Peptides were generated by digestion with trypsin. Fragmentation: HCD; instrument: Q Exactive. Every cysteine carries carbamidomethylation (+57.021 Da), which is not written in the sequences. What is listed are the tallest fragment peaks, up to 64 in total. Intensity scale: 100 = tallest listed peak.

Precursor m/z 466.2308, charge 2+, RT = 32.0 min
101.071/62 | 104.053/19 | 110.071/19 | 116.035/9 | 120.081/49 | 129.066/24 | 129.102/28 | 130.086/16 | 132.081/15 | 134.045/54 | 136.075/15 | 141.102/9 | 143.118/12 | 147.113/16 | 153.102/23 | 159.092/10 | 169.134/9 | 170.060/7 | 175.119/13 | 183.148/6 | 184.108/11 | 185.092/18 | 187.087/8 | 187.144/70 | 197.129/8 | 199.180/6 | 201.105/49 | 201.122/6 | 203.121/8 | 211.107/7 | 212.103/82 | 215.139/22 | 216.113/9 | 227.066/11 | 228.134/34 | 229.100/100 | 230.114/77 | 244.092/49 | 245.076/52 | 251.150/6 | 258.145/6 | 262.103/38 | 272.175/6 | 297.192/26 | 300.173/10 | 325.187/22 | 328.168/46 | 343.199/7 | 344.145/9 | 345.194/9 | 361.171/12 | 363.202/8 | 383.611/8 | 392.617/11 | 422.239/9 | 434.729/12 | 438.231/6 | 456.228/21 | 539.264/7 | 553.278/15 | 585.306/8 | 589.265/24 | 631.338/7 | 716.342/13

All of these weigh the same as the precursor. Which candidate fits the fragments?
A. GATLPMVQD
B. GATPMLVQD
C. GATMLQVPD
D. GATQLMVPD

Option A: GATLPMVQD. Matched b and y ions by option: 7 for A, 5 for B, 3 for C and 3 for D.

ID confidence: high, 99%
Peaks accounted for: y1 134.045 | y2 262.103 | y3 361.171 | y5 589.265 | b2 129.066 | b3 230.114 | b4 343.199 | y1-H2O 116.035 | y2-H2O 244.092 | y2-NH3 245.076 | y3-NH3 344.145 | b3-H2O 212.103 | b4-H2O 325.187 | b5-H2O 422.239 | b6-H2O 553.278 | a2 101.071 | internal TL-CO 187.144 | internal TL-H2O 197.129 | internal PM-CO 201.105 | internal TL 215.139 | internal VQ 228.134 | internal PM 229.100 | internal PMV 328.168 | internal PMVQ 456.228 | M immonium 104.053